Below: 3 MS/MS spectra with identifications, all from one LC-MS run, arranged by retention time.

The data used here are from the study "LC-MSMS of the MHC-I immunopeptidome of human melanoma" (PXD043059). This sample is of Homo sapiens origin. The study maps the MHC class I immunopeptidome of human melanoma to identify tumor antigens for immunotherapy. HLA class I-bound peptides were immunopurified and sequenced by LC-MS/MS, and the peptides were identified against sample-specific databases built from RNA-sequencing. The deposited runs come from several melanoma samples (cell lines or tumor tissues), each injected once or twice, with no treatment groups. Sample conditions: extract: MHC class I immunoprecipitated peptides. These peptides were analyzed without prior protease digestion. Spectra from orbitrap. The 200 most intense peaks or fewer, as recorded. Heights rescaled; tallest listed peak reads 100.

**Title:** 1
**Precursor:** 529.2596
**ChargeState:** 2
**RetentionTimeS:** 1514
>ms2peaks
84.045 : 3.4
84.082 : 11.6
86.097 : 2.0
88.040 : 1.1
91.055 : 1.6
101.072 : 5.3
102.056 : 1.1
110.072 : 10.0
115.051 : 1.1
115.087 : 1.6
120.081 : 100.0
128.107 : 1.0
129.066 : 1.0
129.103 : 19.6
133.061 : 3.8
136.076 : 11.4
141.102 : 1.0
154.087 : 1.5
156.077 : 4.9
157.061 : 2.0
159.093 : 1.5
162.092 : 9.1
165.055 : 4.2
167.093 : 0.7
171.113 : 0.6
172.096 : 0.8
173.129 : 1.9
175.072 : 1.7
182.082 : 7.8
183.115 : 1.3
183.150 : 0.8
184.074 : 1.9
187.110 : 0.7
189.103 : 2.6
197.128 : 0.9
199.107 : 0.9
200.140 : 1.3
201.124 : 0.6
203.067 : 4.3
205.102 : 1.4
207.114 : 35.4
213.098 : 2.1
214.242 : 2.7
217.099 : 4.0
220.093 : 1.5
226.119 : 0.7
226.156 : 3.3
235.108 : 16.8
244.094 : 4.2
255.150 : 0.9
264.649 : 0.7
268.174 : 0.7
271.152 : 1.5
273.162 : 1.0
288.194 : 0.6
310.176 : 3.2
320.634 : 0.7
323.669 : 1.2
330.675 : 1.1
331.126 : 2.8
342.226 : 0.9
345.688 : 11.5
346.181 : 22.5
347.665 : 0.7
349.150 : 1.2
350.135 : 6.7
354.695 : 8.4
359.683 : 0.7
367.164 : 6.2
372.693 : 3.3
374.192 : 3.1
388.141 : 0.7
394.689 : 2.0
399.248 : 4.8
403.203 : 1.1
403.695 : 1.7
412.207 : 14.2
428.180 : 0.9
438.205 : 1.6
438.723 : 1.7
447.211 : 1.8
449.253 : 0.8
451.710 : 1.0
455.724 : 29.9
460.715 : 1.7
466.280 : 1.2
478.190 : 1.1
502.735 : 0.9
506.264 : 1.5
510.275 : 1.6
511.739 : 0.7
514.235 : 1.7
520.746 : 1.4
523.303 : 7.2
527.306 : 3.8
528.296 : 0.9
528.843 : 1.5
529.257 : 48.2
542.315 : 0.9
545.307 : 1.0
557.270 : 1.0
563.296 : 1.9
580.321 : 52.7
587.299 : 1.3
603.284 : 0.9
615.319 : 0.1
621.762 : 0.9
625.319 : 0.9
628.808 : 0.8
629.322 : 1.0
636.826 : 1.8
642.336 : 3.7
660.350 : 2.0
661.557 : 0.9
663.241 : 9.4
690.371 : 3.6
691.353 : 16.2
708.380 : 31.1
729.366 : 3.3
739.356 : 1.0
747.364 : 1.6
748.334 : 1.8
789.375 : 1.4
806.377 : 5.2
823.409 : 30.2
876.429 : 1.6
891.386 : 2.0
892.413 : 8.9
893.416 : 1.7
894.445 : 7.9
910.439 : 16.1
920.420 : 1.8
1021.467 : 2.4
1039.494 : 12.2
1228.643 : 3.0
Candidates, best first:
1. FSDQGGRKY [99%]
Precursor mass error: +5.5 ppm
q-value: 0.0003
Order not shown by the fragments: none
Interpreted peaks:
182.08: y1
310.18: y2
466.28: y3
523.30: y4
580.32: y5
708.38: y6
354.70: y6^2
823.41: y7
412.21: y7^2
910.44: y8
455.72: y8^2
235.11: b2
350.14: b3
478.19: b4
748.33: b7
876.43: b8
438.72: b8^2
449.25: y3-17
563.30: y5-17
691.35: y6-17
346.18: y6-17^2
806.38: y7-17
403.20: y7-18^2
403.70: y7-17^2
447.21: y8-17^2
217.10: b2-18
207.11: a2
520.75: prec-17^2
529.26: prec^2
115.05: int. GG
175.07: int. SD-28
203.07: int. SD
244.09: int. DQ
271.15: int. GGR
331.13: int. SDQ
342.23: int. GRK
399.25: int. GGRK
84.05: immonium Q-17
84.08: immonium K-17
88.04: immonium D
101.07: immonium Q
120.08: immonium F
136.08: immonium Y

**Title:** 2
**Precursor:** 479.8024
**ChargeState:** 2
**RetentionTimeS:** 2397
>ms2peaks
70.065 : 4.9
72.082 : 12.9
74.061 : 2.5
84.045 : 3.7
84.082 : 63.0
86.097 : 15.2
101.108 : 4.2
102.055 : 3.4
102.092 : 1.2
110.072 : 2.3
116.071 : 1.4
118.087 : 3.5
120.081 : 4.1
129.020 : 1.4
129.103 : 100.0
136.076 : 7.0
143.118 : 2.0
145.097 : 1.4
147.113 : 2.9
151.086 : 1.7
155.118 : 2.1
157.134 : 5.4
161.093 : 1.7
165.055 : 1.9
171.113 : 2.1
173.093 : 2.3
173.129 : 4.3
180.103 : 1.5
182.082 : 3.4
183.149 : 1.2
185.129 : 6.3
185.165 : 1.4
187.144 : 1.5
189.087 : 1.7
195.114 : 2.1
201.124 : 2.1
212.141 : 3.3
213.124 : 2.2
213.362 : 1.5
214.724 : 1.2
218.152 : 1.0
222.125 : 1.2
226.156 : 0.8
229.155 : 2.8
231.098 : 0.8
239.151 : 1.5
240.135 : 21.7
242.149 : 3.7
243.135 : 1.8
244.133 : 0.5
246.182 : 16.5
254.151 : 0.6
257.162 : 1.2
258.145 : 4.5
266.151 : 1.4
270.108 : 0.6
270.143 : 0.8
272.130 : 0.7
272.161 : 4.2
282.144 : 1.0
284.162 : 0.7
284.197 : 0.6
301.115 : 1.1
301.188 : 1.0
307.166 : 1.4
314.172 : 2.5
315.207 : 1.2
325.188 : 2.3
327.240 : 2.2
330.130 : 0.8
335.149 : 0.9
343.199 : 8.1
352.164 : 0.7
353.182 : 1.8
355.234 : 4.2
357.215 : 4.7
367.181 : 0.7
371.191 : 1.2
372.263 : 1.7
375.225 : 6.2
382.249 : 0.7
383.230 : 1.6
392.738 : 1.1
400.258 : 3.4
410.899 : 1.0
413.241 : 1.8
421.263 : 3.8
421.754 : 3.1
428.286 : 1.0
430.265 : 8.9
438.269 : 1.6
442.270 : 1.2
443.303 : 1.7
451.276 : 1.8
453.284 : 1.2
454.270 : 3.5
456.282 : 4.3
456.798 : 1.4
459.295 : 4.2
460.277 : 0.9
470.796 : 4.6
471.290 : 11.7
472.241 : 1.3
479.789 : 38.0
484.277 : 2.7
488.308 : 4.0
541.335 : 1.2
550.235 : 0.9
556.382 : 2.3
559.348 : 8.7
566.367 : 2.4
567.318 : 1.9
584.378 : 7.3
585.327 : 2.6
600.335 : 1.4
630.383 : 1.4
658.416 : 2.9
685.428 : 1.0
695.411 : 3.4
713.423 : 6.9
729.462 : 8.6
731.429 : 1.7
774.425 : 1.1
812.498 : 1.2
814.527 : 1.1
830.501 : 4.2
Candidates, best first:
1. KTAVAIEKV [99%]
Precursor mass error: +4.5 ppm
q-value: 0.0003
Order not shown by the fragments: none
Interpreted peaks:
118.09: y1
246.18: y2
375.23: y3
488.31: y4
559.35: y5
658.42: y6
729.46: y7
830.50: y8
301.19: b3
400.26: b4
471.29: b5
584.38: b6
713.42: b7
357.22: b7^2
421.26: b8^2
229.16: y2-17
541.34: y5-18
812.50: y8-18
212.14: b2-18
213.12: b2-17
284.16: b3-17
382.25: b4-18
383.23: b4-17
453.28: b5-18
454.27: b5-17
566.37: b6-18
695.41: b7-18
101.11: a1
372.26: a4
443.30: a5
556.38: a6
685.43: a7
470.80: prec-18^2
242.15: int. AVA
254.15: int. TAV-18
272.16: int. TAV
284.20: int. VAI
314.17: int. AIE
343.20: int. TAVA
355.23: int. AVAI
413.24: int. VAIE
442.27: int. AIEK
72.08: immonium V
74.06: immonium T
84.05: immonium E-18
84.08: immonium K-17
86.10: immonium L/I
102.06: immonium E

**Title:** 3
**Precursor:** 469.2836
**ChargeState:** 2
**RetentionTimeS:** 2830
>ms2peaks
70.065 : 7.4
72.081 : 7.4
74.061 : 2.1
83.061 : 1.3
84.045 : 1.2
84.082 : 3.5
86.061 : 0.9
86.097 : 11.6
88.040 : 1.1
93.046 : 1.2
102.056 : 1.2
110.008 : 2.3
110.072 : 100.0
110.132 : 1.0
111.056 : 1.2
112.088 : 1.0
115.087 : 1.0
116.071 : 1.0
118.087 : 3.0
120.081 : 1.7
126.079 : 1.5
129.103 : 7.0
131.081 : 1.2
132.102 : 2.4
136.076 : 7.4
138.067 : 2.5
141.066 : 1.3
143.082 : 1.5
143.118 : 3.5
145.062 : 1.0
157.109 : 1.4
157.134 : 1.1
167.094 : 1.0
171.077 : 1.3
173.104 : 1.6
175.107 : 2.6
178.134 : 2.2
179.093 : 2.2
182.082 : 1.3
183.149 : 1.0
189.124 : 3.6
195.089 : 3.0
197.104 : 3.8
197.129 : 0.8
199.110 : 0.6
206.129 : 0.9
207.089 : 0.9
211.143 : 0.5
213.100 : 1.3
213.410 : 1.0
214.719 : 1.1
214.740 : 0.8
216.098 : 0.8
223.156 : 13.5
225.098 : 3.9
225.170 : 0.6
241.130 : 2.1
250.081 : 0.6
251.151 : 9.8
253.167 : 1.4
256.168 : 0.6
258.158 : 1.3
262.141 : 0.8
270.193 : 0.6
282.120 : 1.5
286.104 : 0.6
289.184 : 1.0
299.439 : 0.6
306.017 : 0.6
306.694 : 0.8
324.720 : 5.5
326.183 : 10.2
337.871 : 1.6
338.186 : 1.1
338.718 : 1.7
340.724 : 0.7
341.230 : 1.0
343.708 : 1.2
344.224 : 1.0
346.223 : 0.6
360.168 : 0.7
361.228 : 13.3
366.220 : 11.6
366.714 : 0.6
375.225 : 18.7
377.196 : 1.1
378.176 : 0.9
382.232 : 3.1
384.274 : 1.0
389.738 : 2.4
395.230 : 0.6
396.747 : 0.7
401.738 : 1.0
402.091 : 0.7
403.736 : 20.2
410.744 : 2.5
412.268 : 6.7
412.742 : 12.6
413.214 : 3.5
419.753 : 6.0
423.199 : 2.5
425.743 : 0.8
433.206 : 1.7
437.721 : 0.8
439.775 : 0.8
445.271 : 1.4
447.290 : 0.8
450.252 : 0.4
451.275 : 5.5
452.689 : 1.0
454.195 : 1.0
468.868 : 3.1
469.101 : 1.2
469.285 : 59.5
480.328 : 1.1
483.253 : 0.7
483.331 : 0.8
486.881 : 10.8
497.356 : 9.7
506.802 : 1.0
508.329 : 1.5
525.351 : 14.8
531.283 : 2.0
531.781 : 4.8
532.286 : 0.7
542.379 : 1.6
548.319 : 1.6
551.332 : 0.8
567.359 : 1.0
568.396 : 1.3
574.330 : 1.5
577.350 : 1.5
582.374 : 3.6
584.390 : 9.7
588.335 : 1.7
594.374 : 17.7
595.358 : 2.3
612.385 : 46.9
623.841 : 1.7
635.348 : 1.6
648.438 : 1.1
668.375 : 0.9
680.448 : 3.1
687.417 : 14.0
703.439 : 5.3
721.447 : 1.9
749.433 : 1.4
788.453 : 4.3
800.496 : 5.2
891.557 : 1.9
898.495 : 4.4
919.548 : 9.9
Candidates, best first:
1. RLAAISHGL [99%]
Precursor mass error: +2.3 ppm
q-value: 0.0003
Order not shown by the fragments: R1-L2
Interpreted peaks:
132.10: y1
189.12: y2
326.18: y3
413.21: y4
668.38: y7
270.19: b2
341.23: b3
412.27: b4
525.35: b5
612.39: b6
306.69: b6^2
375.23: b7^2
403.74: b8^2
382.23: y8-18^2
253.17: b2-17
508.33: b5-17
594.37: b6-18
595.36: b6-17
366.22: b7-18^2
366.71: b7-17^2
788.45: b8-18
384.27: a4
497.36: a5
584.39: a6
469.29: prec^2
115.09: int. AA-28
143.08: int. AA
167.09: int. HG-28
195.09: int. HG
197.10: int. SH-28
207.09: int. SH-18
225.10: int. SH
256.17: int. LAA
282.12: int. SHG
338.19: int. ISH
86.10: immonium L/I
110.07: immonium H
112.09: immonium R-17